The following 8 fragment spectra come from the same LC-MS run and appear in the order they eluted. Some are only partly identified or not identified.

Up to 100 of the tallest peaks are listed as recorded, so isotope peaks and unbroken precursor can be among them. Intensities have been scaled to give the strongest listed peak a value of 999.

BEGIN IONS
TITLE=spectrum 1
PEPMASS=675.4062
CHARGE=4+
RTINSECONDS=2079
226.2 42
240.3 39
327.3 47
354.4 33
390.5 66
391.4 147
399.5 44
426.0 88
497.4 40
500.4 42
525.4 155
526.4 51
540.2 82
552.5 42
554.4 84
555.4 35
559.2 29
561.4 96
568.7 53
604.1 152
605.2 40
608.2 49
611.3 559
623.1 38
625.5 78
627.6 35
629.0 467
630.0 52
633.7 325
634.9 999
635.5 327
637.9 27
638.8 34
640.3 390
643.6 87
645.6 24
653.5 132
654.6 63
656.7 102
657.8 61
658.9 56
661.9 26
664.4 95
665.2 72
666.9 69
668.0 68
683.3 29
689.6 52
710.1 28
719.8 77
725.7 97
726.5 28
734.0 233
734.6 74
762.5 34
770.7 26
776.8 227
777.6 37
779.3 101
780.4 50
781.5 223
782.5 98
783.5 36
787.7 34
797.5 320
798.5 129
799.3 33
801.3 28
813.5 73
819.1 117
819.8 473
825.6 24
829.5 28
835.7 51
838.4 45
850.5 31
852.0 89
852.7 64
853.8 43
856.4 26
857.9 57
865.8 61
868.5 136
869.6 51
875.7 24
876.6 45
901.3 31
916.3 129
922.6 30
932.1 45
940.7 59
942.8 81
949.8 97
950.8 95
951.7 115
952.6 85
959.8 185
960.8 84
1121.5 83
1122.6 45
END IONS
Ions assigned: none made
Possible identities: no confident match
Neutral mass: 2697.596 Da

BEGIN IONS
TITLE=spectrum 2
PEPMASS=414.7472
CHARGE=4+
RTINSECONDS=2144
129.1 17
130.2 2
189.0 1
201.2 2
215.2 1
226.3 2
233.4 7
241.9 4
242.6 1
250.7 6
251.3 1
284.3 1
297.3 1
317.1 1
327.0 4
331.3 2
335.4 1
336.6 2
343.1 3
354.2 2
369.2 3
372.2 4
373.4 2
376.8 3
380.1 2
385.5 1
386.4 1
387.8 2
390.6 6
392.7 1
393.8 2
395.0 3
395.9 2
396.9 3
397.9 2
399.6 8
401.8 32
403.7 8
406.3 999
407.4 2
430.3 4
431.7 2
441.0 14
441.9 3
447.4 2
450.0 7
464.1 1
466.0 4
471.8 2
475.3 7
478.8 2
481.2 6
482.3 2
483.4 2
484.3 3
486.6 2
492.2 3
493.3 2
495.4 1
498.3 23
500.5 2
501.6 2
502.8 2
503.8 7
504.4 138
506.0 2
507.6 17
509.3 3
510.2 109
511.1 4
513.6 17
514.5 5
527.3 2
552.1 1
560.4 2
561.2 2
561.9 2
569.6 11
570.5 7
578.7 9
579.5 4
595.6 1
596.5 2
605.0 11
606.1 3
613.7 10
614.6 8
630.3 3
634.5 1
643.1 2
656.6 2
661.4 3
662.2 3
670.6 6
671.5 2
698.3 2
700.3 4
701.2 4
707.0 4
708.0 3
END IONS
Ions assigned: none made
Possible identities: no confident match
Neutral mass: 1654.960 Da

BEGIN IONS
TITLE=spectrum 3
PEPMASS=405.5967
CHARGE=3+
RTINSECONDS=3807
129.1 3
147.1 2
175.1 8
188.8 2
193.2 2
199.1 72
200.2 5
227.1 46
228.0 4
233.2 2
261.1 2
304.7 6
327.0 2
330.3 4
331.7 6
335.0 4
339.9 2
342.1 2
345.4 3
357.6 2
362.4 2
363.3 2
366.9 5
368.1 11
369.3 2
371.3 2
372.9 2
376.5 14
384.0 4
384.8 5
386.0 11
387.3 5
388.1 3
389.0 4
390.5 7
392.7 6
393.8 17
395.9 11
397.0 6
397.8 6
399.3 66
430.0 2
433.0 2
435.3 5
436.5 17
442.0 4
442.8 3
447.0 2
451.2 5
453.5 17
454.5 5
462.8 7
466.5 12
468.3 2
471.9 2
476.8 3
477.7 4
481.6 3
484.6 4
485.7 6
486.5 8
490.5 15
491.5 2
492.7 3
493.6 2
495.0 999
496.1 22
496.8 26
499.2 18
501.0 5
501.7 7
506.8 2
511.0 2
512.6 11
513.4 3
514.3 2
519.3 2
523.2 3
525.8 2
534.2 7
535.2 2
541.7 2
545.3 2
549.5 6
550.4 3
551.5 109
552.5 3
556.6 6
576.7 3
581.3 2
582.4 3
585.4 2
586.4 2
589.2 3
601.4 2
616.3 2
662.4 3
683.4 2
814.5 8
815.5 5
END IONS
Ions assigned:
mz,ion
227.1,b2
495.0,y8(2+)
551.5,y9(2+)
Possible identities:
1. LLGLRPYVKR [0.75]
Neutral mass: 1213.768 Da

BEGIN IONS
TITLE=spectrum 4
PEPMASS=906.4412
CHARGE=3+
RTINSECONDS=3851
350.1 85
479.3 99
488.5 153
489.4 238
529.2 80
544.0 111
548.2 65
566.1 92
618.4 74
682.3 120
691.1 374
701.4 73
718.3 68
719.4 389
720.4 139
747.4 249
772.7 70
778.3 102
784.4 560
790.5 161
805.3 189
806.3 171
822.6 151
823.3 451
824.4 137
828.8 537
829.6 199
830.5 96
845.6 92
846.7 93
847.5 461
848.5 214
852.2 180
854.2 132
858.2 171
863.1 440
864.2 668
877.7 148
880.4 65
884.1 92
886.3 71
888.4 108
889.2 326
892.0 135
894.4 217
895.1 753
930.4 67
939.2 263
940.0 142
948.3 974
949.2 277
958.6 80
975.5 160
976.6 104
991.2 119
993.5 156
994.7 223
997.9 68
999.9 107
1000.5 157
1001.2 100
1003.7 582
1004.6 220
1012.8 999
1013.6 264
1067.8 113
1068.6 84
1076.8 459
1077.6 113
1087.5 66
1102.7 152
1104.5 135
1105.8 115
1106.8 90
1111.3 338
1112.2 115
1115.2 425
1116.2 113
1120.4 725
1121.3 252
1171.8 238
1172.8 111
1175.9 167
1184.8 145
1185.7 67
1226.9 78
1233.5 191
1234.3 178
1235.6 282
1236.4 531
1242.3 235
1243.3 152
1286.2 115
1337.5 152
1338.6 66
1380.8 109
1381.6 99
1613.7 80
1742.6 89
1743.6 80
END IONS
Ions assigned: none made
Possible identities: unidentified
Neutral mass: 2716.302 Da

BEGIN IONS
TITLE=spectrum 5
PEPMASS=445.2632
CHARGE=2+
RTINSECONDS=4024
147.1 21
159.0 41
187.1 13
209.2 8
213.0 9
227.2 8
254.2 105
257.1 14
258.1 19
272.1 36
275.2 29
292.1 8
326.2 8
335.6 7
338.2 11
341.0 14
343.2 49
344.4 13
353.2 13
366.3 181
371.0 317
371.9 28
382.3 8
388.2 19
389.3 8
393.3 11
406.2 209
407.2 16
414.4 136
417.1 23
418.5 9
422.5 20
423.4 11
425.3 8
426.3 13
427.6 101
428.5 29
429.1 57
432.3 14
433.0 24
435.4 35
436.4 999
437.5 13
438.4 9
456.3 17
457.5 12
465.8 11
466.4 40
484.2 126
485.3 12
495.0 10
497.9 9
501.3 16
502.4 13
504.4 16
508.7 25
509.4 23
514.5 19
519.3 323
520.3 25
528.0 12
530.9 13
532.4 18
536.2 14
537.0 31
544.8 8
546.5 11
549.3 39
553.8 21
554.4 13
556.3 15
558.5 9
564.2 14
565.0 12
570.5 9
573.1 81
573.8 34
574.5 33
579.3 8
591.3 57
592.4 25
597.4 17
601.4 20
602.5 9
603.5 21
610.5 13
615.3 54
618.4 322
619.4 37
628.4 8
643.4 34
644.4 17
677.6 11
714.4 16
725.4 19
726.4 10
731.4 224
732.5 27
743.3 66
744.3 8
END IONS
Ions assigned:
mz,ion
147.1,y1
159.0,b2
254.2,b3-H2O
272.1,b3
275.2,y2
343.2,a4
366.3,y6(2+)
371.0,b4
371.9,b4 isotope
406.2,y3
407.2,y3 isotope
436.4,p-H2O(2+)
484.2,b5
485.3,b5 isotope
519.3,y4
520.3,y4 isotope
615.3,b6
618.4,y5
619.4,y5 isotope
731.4,y6
732.5,y6 isotope
743.3,b7
744.3,b7 isotope
Possible identities:
1. GTLVLMQK [0.98]
Modified residues: none | Chemical formula: C39H72N10O11S | Theoretical neutral mass: 888.5103 Da | Precursor error: +1.8 ppm | Source protein: Lipoxygenase (KIW84_045830, A0A9D4XK01) | Protein's organism: Pisum sativum | Neutral mass: 888.512 Da

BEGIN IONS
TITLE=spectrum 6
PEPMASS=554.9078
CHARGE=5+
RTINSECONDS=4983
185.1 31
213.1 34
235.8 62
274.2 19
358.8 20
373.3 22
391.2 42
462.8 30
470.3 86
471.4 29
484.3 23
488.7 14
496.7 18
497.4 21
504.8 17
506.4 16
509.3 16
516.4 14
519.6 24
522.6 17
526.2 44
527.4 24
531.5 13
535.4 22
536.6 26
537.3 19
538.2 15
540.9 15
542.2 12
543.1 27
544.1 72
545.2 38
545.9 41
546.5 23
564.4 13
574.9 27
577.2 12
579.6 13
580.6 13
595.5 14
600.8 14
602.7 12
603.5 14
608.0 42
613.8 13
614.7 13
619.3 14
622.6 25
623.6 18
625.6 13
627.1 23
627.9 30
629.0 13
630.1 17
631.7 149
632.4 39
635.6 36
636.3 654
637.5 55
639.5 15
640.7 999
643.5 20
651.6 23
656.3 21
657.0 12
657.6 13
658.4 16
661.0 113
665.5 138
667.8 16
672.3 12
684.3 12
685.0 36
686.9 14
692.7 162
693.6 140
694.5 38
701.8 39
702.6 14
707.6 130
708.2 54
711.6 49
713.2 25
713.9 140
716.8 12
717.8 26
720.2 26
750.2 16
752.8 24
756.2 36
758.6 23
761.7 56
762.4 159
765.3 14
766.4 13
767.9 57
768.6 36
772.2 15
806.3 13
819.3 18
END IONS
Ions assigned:
mz,ion
213.1,b2
373.3,y3
470.3,y4
471.4,y4 isotope
692.7,y19(3+)
713.9,b20(3+)
Possible identities:
1. IVMNHTPLRPLILGGDHSVSYPVVR [0.80]
Neutral mass: 2769.503 Da

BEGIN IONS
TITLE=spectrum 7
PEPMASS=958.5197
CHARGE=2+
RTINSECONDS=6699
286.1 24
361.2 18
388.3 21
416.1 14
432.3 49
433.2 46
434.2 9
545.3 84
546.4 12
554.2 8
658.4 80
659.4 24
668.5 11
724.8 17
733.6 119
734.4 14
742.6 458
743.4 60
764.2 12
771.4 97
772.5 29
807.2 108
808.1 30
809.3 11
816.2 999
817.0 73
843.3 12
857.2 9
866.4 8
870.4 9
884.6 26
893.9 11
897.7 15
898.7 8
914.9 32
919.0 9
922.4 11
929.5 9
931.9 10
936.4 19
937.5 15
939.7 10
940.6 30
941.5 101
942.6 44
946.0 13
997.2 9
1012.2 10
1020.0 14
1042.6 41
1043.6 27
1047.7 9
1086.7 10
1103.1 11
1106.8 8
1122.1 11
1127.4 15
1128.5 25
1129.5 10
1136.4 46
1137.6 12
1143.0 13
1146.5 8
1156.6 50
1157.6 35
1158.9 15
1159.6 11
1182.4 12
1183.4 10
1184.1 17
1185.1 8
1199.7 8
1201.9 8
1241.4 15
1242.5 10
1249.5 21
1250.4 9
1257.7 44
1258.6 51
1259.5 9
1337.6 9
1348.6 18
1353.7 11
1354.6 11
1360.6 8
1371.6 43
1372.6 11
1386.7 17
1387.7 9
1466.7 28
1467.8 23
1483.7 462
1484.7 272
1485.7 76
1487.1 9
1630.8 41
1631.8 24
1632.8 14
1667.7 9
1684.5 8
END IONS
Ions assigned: none made
Possible identities: not identified
Neutral mass: 1915.025 Da

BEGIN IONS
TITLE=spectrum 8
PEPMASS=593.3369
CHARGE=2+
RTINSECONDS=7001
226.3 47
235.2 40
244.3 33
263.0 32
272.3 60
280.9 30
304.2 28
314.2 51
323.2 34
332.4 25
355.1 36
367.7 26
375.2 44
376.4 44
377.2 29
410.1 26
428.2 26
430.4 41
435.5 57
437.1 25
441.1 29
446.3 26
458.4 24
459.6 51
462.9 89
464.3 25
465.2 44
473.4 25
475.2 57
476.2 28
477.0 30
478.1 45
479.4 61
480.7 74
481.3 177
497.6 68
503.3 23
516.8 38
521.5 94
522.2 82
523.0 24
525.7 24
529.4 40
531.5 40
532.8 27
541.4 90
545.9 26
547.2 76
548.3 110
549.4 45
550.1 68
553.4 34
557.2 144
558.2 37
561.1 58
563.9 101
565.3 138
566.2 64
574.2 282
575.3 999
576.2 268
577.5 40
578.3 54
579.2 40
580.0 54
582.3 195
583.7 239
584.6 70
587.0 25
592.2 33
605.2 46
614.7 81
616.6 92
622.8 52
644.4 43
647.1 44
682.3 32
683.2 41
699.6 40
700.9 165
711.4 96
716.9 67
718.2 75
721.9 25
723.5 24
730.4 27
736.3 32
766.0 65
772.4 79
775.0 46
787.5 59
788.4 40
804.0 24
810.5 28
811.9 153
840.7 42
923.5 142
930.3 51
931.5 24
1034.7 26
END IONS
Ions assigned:
mz,ion
235.2,a2
475.2,b4
565.3,y4-NH3
566.2,y4-NH3 isotope
582.3,y4
711.4,y5
810.5,y6
923.5,y7
Possible identities:
1. VYLVEFFLR [0.65]
Neutral mass: 1184.659 Da

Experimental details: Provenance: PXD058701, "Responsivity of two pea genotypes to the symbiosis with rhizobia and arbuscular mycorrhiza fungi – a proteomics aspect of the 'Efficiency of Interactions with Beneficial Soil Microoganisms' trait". The sample was obtained from Lathyrus oleraceus. Roots ground frozen, phenol extraction with methanol/ammonium acetate precipitation, TCEP/iodoacetamide, trypsin digestion, C18 stage-tip cleanup; label-free nanoLC (PepMap C18) DDA on LTQ-Orbitrap XL. Digestion protease: trypsin. Dissociation method: CID. Low-resolution MS/MS; allow 0.5 m/z on fragment masses.